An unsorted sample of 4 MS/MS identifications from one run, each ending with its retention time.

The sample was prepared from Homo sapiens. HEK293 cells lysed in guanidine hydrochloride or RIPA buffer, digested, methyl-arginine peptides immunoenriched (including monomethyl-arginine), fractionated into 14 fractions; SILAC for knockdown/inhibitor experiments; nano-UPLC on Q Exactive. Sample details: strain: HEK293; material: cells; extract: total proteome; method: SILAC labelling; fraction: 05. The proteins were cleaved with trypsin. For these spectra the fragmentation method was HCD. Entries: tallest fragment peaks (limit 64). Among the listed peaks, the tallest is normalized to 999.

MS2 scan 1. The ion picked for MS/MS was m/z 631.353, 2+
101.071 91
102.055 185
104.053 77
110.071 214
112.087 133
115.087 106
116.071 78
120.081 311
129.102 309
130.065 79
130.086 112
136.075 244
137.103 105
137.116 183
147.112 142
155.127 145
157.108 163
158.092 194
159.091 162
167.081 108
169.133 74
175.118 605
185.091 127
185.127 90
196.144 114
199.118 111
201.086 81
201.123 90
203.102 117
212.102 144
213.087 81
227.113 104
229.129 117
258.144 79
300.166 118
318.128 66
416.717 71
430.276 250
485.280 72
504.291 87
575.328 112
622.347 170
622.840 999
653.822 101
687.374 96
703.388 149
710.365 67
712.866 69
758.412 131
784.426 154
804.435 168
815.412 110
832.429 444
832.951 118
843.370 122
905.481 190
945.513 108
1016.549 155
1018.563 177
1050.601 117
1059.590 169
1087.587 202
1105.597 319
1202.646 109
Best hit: RSIFAQEIAAR (prob. 0.99)
Identified fragments: {"175.118": "y1", "430.276": "y4", "687.374": "y6", "758.412": "y7", "905.481": "y8", "1018.563": "y9", "1105.597": "y10", "504.291": "b4", "575.328": "b5", "703.388": "b6", "832.429": "b7", "416.717": "b7^2", "945.513": "b8", "1016.549": "b9", "1087.587": "b10", "157.108": "y1-H2O", "158.092": "y1-NH3", "229.129": "y2-NH3", "300.166": "y3-NH3", "227.113": "b2-NH3", "804.435": "a7", "1059.590": "a10", "622.347": "parent-H2O^2", "622.840": "parent-NH3^2", "185.127": "IA internal", "201.123": "SI internal", "101.071": "Q immonium", "102.055": "E immonium", "112.087": "R-NH3 immonium", "120.081": "F immonium"}
RT: 33.7 min

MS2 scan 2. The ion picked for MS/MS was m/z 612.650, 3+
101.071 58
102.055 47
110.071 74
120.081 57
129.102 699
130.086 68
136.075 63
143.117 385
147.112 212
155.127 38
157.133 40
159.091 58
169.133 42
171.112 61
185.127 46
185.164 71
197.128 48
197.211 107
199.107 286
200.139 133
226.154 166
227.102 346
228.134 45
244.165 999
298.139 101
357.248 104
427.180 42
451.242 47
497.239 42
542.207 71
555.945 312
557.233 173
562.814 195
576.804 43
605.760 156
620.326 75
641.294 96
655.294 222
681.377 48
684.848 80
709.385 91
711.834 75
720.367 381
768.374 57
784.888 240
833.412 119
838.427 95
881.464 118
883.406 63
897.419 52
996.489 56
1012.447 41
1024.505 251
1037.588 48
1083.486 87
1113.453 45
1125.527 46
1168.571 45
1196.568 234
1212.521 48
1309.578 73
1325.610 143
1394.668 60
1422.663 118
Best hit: GLPEAEDSPC[Carbamidomethyl]RAPVLPK (prob. 0.99)
Identified fragments: {"147.112": "y1", "244.165": "y2", "357.248": "y3", "1037.588": "y9", "562.814": "y10^2", "620.326": "y11^2", "684.848": "y12^2", "720.367": "y13^2", "784.888": "y14^2", "833.412": "y15^2", "555.945": "y15^3", "171.112": "b2", "1212.521": "b11", "129.102": "y1-H2O", "130.086": "y1-NH3", "226.154": "y2-H2O", "143.117": "a2", "298.139": "PEA internal", "427.180": "PEAE internal", "542.207": "PEAED internal", "102.055": "E immonium"}
RT: 37.4 min

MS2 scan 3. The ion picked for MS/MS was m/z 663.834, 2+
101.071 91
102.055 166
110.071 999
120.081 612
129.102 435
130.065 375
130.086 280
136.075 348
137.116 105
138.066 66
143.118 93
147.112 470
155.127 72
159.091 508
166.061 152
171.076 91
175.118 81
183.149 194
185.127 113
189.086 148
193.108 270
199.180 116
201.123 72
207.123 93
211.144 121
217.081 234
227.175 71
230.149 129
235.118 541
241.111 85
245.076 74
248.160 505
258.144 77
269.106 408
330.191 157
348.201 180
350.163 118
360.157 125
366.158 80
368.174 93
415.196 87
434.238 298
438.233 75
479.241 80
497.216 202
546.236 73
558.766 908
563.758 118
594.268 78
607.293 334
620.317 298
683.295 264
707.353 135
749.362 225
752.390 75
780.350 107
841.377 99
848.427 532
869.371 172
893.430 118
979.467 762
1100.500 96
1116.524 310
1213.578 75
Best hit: LPHMVEWWTK (prob. 0.99)
Identified fragments: {"147.112": "y1", "248.160": "y2", "434.238": "y3", "620.317": "y4", "749.362": "y5", "848.427": "y6", "979.467": "y7", "1116.524": "y8", "558.766": "y8^2", "1213.578": "y9", "607.293": "y9^2", "211.144": "b2", "348.201": "b3", "479.241": "b4", "707.353": "b6", "893.430": "b7", "129.102": "y1-H2O", "130.086": "y1-NH3", "230.149": "y2-H2O", "330.191": "b3-H2O", "183.149": "a2", "207.123": "PH-CO internal", "235.118": "PH internal", "241.111": "HM-CO internal", "269.106": "HM internal", "360.157": "MVE internal", "366.158": "PHM internal", "368.174": "HMV internal", "415.196": "VEW internal", "497.216": "HMVE internal", "546.236": "MVEW internal", "594.268": "PHMVE internal", "780.350": "PHMVEW internal", "102.055": "E immonium", "110.071": "H immonium", "159.091": "W immonium"}
RT: 53.5 min

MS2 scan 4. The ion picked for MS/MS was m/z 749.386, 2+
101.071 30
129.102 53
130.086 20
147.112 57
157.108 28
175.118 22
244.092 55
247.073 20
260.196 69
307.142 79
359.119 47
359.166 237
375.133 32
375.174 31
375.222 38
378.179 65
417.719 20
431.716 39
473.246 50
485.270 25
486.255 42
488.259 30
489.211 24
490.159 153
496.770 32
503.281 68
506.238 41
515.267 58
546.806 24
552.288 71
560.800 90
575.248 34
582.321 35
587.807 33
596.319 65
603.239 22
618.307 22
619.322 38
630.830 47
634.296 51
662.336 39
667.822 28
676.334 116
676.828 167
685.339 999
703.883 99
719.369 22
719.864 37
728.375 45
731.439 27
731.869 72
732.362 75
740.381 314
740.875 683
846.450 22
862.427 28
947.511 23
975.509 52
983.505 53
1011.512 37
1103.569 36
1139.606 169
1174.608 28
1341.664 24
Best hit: RSDRHNLLQAC[Carbamidomethyl]K (prob. 0.99)
Identified fragments: {"147.112": "y1", "307.142": "y2", "378.179": "y3", "506.238": "y4", "619.322": "y5", "846.450": "y7", "983.505": "y8", "1139.606": "y9", "1341.664": "y11", "359.166": "b3", "515.267": "b4", "496.770": "b8^2", "560.800": "b9^2", "596.319": "b10^2", "676.334": "b11^2", "129.102": "y1-H2O", "130.086": "y1-NH3", "489.211": "y4-NH3", "662.336": "y11-H2O^2", "375.174": "b6-NH3^2", "862.427": "b7-NH3", "431.716": "b7-NH3^2", "975.509": "b8-NH3", "488.259": "b8-NH3^2", "1103.569": "b9-NH3", "552.288": "b9-NH3^2", "1174.608": "b10-NH3", "587.807": "b10-NH3^2", "667.822": "b11-NH3^2", "740.381": "parent-H2O^2", "740.875": "parent-NH3^2", "101.071": "Q immonium"}
RT: 7.0 min